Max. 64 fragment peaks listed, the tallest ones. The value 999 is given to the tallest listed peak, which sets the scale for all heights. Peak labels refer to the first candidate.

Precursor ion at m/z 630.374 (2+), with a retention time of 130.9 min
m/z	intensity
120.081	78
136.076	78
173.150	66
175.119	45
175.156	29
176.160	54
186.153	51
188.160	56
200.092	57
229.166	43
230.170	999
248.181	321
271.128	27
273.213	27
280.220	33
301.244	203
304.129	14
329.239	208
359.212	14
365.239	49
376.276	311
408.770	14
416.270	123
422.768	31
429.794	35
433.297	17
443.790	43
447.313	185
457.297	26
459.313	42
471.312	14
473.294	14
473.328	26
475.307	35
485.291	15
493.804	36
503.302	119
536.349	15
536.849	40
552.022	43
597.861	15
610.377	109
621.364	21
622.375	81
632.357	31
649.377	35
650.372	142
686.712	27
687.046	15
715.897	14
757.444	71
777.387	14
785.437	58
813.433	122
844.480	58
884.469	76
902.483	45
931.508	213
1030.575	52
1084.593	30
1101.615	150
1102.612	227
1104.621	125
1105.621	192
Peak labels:
  376.276 y1
  447.313 y2
  610.377 y3
  757.444 y4
  844.480 y5
  931.508 y6
  329.239 b1
  416.270 b2
  503.302 b3
  650.372 b4
  813.433 b5
  884.469 b6
  485.291 b3-H2O
  632.357 b4-H2O
  301.244 a1
  475.307 a3
  622.375 a4
  785.437 a5
  621.364 p-H2O 2+
  120.081 imm(F)
  136.076 imm(Y)
  230.170 cleaved tag
Leading candidate: [TMT6plex]-VSSFYAK[TMT6plex]
Conf.: 99%
PTMs: a TMT 6/10/11-plex tag on the N-terminus and a TMT 6/10/11-plex tag on K7
Molecular formula: C54[13C]8H96N10[15N]2O15
Intensity explained: 60%
Residues the ladder does not order: none

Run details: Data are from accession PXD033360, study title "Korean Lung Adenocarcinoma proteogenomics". The sample is from Homo sapiens. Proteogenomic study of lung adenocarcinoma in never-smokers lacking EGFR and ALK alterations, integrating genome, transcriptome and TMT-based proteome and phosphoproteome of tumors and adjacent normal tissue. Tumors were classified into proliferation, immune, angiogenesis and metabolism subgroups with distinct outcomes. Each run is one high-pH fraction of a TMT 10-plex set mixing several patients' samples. Recorded for this sample: material: lung tissue; clinical group: never-smoker lung adenocarcinoma without EGFR or ALK alteration; extract: tryptic peptides, high-pH reversed-phase fraction, global proteome; fraction: 22. The sample was digested using trypsin. How were the spectra acquired? On Q Exactive, using HCD.